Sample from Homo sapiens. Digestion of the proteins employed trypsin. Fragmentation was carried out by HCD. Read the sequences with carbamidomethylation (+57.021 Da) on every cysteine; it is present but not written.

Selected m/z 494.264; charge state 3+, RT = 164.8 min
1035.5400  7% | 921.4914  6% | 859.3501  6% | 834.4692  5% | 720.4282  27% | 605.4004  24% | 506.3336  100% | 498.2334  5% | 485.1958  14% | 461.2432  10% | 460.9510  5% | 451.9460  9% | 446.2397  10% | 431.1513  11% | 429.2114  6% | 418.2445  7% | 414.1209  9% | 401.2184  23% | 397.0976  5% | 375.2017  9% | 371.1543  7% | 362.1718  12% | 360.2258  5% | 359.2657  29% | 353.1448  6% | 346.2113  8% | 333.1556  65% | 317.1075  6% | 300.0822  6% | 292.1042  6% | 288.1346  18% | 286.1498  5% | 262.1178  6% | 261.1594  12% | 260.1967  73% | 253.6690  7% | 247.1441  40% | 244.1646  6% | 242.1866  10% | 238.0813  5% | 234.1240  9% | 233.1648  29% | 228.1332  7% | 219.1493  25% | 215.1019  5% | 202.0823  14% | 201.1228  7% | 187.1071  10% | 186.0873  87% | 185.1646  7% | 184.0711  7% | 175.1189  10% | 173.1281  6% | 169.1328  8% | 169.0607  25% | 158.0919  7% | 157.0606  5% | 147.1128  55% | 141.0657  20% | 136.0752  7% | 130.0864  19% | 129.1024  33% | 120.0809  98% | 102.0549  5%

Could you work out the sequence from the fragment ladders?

Given a precursor m/z of 494.264 and a charge of 3+, the neutral mass equals 1479.770 Da.

The y series goes from the C-terminus, and its starting value is water plus a proton (19.018):
y1 147.1128: +128.0950 = K
y2 260.1967: +113.0839 = L/I
y3 359.2657: +99.0690 = V
y4 506.3336: +147.0679 = F
y5 605.4004: +99.0668 = V
y6 720.4282: +115.0278 = D
y7 834.4692: +114.0410 = N
y9 1035.5400: +201.0708 = a mass that would fit N + S
Step from the final y ion to the whole peptide (MH+): 445.24 = residues left unassigned

With a proton (1.007) as the starting point, the b ladder from the N-terminus reads:
b2 186.0873: +185.0800 = a mass that would fit A + N, or G + Q
b3 333.1556: +147.0683 = F
b4 446.2397: +113.0841 = L/I

Partial sequence: [185.0800]FL[201.0708]NDVFVLK. L = Leu or Ile.

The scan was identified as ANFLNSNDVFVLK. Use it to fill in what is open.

AN weighs 185.080, for the gap of 185.0800.
NS weighs 201.075, for the gap of 201.0708.
The whole peptide comes to 1479.772 Da, against 1479.770 measured.

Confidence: high, 99%
Explained peaks:
m/z 147.1128: y1
m/z 260.1967: y2
m/z 359.2657: y3
m/z 506.3336: y4
m/z 253.6690: y4^2
m/z 605.4004: y5
m/z 720.4282: y6
m/z 834.4692: y7
m/z 1035.5400: y9
m/z 186.0873: b2
m/z 333.1556: b3
m/z 446.2397: b4
m/z 129.1024: y1-18
m/z 130.0864: y1-17
m/z 242.1866: y2-18
m/z 169.0607: b2-17
m/z 429.2114: b4-17
m/z 859.3501: b8-17
m/z 158.0919: a2
m/z 418.2445: a4
m/z 184.0711: internal NS-18
m/z 187.1071: internal DV-28
m/z 202.0823: internal NS
m/z 215.1019: internal DV
m/z 219.1493: internal VF-28
m/z 228.1332: internal LN
m/z 233.1648: internal FL-28
m/z 234.1240: internal NF-28
m/z 247.1441: internal VF
m/z 261.1594: internal FL
m/z 262.1178: internal NF
m/z 317.1075: internal SND
m/z 346.2113: internal VFV
m/z 360.2258: internal FVL
m/z 362.1718: internal DVF
m/z 375.2017: internal NFL
m/z 431.1513: internal NSND
m/z 120.0809: F immonium